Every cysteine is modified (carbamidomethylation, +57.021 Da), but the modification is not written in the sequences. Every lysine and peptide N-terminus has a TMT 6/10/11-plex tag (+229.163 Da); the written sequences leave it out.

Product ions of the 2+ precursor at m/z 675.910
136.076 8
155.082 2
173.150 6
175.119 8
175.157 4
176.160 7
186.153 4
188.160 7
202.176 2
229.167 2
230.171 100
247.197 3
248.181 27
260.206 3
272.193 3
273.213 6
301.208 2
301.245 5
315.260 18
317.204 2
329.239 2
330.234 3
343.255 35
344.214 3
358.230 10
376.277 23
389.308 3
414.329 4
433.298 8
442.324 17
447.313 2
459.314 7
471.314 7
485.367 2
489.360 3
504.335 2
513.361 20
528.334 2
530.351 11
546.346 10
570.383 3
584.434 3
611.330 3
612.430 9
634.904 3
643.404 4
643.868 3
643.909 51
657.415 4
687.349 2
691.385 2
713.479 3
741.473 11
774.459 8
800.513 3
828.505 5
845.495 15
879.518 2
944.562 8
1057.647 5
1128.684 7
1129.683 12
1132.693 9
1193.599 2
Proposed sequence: LVAVESM[Oxidation]K
Est. probability: 99%
Alternatives: none close
Modified residues: oxidation on M7; Elemental formula: C54[13C]8H109N11[15N]2O17S; Calculated mass: 1349.7994 Da; Backbone bonds with an ion: 7 of 7; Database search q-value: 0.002; From protein: TBC1 domain family member 15 (Tbc1d15, Q9CXF4); Organism: Mus musculus; Observed mass: 1349.805 Da
Ions assigned: 230.171 -> cleaved tag, 315.260 -> a(1), 343.255 -> b(1), 376.277 -> y(1), 414.329 -> a(2), 442.324 -> b(2), 459.314 -> y(2)-CH4SO, 485.367 -> a(3), 513.361 -> b(3), 546.346 -> y(3)-CH4SO, 584.434 -> a(4), 612.430 -> b(4), 643.909 -> p-CH4SO^2, 713.479 -> a(5), 741.473 -> b(5), 774.459 -> y(5)-CH4SO, 800.513 -> a(6), 828.505 -> b(6), 845.495 -> y(6)-CH4SO, 944.562 -> y(7)-CH4SO

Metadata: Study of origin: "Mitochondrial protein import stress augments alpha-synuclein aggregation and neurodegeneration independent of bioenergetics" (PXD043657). The biological material was derived from Mus musculus. Experimental condition: material: spinal cord, Triton X-100 insoluble fraction; extract: 0.5% Triton X-100 insoluble fraction. Proteins were cut into peptides with trypsin. Measured on Orbitrap Fusion Lumos.